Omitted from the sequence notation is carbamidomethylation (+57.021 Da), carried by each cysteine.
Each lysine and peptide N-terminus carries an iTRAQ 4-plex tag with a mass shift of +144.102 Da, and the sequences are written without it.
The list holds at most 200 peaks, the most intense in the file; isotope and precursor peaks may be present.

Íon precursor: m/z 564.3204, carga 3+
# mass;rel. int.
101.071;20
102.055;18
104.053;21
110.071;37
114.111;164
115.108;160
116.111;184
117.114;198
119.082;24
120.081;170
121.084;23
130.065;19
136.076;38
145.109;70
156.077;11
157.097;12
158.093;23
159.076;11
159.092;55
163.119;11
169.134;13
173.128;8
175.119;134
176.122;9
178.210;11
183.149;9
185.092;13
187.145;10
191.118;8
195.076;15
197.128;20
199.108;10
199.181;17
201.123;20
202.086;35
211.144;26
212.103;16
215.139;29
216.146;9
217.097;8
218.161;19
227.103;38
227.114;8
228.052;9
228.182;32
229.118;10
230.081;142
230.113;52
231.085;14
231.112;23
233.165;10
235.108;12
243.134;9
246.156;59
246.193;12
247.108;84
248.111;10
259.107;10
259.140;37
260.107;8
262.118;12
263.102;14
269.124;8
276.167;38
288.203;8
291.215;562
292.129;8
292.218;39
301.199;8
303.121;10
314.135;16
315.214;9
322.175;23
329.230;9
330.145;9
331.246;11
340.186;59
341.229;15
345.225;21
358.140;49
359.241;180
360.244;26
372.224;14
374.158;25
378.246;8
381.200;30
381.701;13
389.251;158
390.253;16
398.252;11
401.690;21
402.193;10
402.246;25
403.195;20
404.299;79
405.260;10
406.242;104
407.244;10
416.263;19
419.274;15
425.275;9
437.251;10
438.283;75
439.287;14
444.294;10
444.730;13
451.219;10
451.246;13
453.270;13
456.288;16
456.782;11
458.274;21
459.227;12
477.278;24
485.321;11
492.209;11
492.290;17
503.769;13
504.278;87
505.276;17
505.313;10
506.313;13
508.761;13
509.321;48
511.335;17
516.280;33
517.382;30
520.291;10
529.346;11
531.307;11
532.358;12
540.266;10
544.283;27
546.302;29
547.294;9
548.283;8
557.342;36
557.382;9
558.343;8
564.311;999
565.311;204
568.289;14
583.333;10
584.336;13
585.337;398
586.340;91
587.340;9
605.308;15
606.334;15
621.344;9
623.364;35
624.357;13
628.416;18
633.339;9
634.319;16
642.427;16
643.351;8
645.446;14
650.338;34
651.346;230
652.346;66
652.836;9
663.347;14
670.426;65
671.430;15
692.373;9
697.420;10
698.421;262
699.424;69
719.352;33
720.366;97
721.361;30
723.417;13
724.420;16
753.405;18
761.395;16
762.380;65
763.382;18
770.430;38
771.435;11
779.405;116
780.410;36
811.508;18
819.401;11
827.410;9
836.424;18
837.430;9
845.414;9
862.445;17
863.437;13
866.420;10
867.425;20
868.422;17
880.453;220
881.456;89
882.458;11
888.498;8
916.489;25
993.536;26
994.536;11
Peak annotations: 175.12: y1 +R, 276.17: y2 +T, 389.25: y3 +L, 504.28: y4 +D, 651.35: y5 +F, 779.41: y6 +Q, 880.45: y7 +T, 993.54: y8 +I, 246.16: b1 +T, 359.24: b2 +L, 585.34: b4 +PE, 698.42: b5 +L, 811.51: b6 +I, 158.09: y1-NH3, 259.14: y2-NH3, 372.22: y3-NH3, 633.34: y5-H2O, 634.32: y5-NH3, 761.40: y6-H2O, 762.38: y6-NH3, 381.20: y6-H2O++, 862.45: y7-H2O, 341.23: b2-H2O, 438.28: b3-H2O, 218.16: a1, 331.25: a2, 557.34: a4, 670.43: a5, 183.15: LP-CO internal, 187.15: IT-CO internal, 197.13: IT-H2O internal, 199.11: PE-CO internal, 201.12: DL-CO internal, 211.14: LP internal, 212.10: TQ-H2O internal, 215.14: IT internal, 227.10: PE internal, 229.12: DL internal, 230.11: TQ internal, 235.11: FD-CO internal, 243.13: EL internal, 263.10: FD internal, 322.18: LPE-H2O internal, 340.19: LPE internal, 453.27: LPEL internal, 492.21: TQFD internal, 101.07: imm Q, 102.06: imm E, 120.08: imm F, 145.11: intact tag, 114.11: reporter, 115.11: reporter, 116.11: reporter, 117.11: reporter, 121.08: imm F iso1, 176.12: y1 iso1, 360.24: b2 iso1, 381.70: y6-H2O++ iso1, 390.25: y3 iso1, 439.29: b3-H2O iso1, 558.34: a4 iso1, 586.34: b4 iso1, 587.34: b4 iso2, 652.35: y5 iso1, 671.43: a5 iso1, 699.42: b5 iso1, 763.38: y6-NH3 iso1, 780.41: y6 iso1, 881.46: y7 iso1, 882.46: y7 iso2, 994.54: y8 iso1
Proposed peptide: TLPELITQFDLTR
Probability: 0.99
Modifications: only the fixed ones
Formula: C74[13C]3H127N18[15N]O23
Monoisotopic mass: 1689.9423 Da
Explained intensity: 50%
Organism: Mus musculus

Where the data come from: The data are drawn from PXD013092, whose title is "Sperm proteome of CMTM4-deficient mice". The material is from Mus musculus. Proteins were proteolysed with trypsin. MS used: Q Exactive.